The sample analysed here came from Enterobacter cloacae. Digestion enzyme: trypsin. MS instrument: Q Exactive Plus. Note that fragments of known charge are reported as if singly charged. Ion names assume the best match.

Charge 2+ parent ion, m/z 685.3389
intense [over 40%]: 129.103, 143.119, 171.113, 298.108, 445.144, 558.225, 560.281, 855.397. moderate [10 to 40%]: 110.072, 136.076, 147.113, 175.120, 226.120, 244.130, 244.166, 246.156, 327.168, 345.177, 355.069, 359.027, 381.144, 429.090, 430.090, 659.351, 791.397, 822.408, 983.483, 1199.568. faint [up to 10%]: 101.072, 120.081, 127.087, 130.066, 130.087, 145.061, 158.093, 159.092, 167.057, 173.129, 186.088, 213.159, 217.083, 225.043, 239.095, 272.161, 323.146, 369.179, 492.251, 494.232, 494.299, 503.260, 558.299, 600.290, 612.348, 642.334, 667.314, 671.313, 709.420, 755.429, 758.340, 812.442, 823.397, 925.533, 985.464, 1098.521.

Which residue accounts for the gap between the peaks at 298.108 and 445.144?
The observed gap, 147.036, agrees with the residue mass of methionine (M) with oxidation, 147.035.

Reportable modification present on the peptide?
Yes, the peptide is modified: oxidation on M10 and trioxidation on C11.

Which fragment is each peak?
y1-H2O+: 129.103
y1-NH3+: 130.087
a2+: 143.119
y1+: 147.113
b2+: 171.113
internal TD: 217.083
internal DK: 244.130
a3+: 244.166
b3+: 272.161
y2+: 298.108
internal TDK-H2O: 327.168
internal TDK: 345.177
b4-H2O+: 369.179
y3-CH4SO+: 381.144
y3+: 445.144
y8++: 492.251
y4-CH4SO+: 494.232
y4+: 558.225
internal PSLLM[Oxidation]: 558.299
y10++: 600.290
y5+: 671.313
y6+: 758.340
y7-CH4SO+: 791.397
y7+: 855.397
b9+: 925.533
y8+: 983.483
y9+: 1098.521
y10+: 1199.568

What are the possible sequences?
AVTDKPSLLM[Oxidation]C[Trioxidation]K 90%

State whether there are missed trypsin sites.
No missed cleavages.

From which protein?
Transketolase (tkt, A0A330GKW5), residues 233 to 244 (not unique: other genes encoding it, 4).

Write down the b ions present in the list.
b2, b3 and b9.

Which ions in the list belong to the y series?
y1, y2, y3, y4, y5, y6, y7, y8, y9 and y10.